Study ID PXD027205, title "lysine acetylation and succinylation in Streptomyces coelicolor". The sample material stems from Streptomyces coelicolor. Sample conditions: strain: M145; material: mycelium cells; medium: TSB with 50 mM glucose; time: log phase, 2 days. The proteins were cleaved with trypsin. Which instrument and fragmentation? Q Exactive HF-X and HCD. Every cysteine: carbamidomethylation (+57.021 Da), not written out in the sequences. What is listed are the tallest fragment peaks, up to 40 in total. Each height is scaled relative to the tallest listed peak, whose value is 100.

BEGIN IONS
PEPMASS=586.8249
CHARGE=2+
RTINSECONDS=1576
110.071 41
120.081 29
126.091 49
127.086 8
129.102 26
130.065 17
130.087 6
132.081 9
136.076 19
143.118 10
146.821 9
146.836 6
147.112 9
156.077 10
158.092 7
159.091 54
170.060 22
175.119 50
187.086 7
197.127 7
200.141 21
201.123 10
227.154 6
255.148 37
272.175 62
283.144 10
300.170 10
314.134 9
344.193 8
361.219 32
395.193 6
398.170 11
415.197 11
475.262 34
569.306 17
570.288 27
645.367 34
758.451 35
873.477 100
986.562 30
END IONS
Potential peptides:
1) WLDLK(ac)GSGVR [high]
PTMs: acetylation on K5; Molecular formula: C53H85N15O15; Monoisotopic mass: 1171.6350 Da; Matched intensity: 54%; Backbone bonds with an ion: 6 of 9; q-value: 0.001; Protein: Uncharacterized protein (SCO6019, O69849); Position in protein: 180-189; Protein's organism: Streptomyces coelicolor; Measured neutral mass: 1171.635 Da; Order not shown by the fragments: G6-V9
Peak labels:
175.119,y1+
475.262,y5+
645.367,y6+
758.451,y7+
873.477,y8+
986.562,y9+
300.170,b2+
415.197,b3+
158.092,y1-NH3+
272.175,a2+
126.091,imm K(ac)-NH3
143.118,imm K(ac)
159.091,imm W